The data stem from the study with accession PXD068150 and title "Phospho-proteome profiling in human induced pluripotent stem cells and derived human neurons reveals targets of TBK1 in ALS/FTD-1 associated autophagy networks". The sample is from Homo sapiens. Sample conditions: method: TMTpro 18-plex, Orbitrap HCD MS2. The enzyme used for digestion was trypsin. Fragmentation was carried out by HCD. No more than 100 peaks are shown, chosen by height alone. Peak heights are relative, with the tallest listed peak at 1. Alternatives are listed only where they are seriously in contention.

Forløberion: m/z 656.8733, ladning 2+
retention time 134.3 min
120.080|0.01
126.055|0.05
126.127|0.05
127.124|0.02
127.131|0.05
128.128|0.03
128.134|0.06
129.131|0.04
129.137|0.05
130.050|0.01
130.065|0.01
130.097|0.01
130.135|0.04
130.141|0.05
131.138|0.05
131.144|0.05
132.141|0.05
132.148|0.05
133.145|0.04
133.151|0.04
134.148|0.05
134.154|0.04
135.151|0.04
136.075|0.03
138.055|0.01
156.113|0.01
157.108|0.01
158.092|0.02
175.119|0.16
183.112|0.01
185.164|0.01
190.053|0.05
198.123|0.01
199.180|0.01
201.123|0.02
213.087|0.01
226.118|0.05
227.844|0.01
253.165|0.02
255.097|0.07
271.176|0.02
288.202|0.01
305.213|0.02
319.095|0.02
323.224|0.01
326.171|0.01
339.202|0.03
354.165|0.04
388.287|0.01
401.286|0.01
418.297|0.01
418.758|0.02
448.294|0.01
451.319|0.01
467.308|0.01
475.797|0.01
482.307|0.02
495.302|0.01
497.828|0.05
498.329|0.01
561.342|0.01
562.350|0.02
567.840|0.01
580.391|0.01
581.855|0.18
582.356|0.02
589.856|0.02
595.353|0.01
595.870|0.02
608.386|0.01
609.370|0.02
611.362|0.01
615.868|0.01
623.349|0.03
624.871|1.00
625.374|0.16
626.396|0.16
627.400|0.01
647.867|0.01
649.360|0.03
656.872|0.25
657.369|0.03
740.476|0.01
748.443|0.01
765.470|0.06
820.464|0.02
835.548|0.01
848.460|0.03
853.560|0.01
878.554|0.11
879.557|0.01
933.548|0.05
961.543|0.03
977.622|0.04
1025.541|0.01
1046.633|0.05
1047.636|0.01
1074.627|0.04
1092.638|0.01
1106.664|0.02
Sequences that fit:
#1 [Acetyl]-M[Oxidation]EVLRPQLIR (near certain)
Theoretical neutral mass: 1311.7333 Da
Precursor error: -0.9 ppm
Matched intensity: 79%
Bond coverage: 7 of 9
Source protein: Activating signal cointegrator 1 complex subunit 1 (ASCC1, Q8N9N2)
Residues: 1-10
Taxon: Homo sapiens
Measured neutral mass: 1311.732 Da
Explained peaks:
  126.127 reporter ion
  127.124 reporter ion
  127.131 reporter ion
  128.128 reporter ion
  128.134 reporter ion
  129.131 reporter ion
  129.137 reporter ion
  130.135 reporter ion
  130.141 reporter ion
  131.138 reporter ion
  131.144 reporter ion
  132.141 reporter ion
  132.148 reporter ion
  133.145 reporter ion
  133.151 reporter ion
  134.148 reporter ion
  134.154 reporter ion
  135.151 reporter ion
  157.108 y1-18
  158.092 y1-17
  175.119 y1
  190.053 b1
  255.097 b2-64
  271.176 y2-17
  288.202 y2
  319.095 b2
  339.202 int(PQL)
  354.165 b3-64
  401.286 y3
  448.294 y7^2
  495.302 int(LRPQ)
  497.828 y8^2
  498.329 y8^2 13C
  562.350 y9^2
  609.370 y5-17
  623.349 b5-64
  624.871 prec-64^2
  625.374 prec-64^2 13C
  626.396 y5
  627.400 y5 13C
  647.867 prec-18^2
  656.872 prec^2
  657.369 prec^2 13C
  765.470 y6-17
  848.460 b7-64
  878.554 y7-17
  879.557 y7-17 13C
  961.543 b8-64
  977.622 y8-17
  1025.541 b8
  1074.627 b9-64
  1106.664 y9-17